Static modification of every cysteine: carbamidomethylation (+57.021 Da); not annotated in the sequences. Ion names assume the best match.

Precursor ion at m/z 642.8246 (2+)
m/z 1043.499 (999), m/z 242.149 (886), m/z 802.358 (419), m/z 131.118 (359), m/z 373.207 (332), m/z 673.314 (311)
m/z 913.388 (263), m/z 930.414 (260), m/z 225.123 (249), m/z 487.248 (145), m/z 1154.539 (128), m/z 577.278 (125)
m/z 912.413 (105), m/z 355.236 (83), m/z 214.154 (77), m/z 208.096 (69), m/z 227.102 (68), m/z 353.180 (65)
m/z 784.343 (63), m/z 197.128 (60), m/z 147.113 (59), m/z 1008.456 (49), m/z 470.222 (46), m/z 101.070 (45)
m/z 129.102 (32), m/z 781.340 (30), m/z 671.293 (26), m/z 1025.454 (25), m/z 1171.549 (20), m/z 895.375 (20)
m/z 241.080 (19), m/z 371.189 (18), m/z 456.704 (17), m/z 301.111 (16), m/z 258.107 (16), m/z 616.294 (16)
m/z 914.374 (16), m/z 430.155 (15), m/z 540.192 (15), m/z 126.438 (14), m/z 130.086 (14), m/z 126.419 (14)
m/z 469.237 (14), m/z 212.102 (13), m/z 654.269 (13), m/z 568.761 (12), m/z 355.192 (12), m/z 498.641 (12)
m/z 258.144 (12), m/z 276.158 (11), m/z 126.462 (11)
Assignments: y1 +K 147.113; y2 +E 276.158; y3 +P 373.207; y4 +N 487.248; y5 +E 616.294; y6 +G 673.314; y7 +E 802.358; y8 +Q 930.414; y9 +L 1043.499; y10 +Q 1171.549; b2 +IQ 242.149; b3 +L 355.236; y1-H2O 129.102; y1-NH3 130.086; y2-H2O 258.144; y4-H2O 469.237; y4-NH3 470.222; y7-H2O 784.343; y8-H2O 912.413; y8-NH3 913.388; y8-H2O²⁺ 456.704; y10-NH3 1154.539; y10-H2O²⁺ 577.278; b2-NH3 225.123; a2 214.154; int(NP) 212.102; int(PE) 227.102; int(QE) 258.107; int(LQE-H2O) 353.180; int(LQE) 371.189; int(EGEN) 430.155; Q immonium 101.070
Leading candidate: IQLQEGENPEK (99%)
Mods: none | Formula: C54H89N15O21 | Mass error: -0.9 ppm | Bond coverage: 10 of 10 | Protein: Frequency clock protein (SMACR_03705, A0A8S9A1R1) | Observed mass: 1283.635 Da | Stretches of unproven order: none

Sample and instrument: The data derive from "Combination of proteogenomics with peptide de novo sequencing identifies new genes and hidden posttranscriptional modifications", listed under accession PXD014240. The material is from Sordaria macrospora. Protease for the digest: trypsin.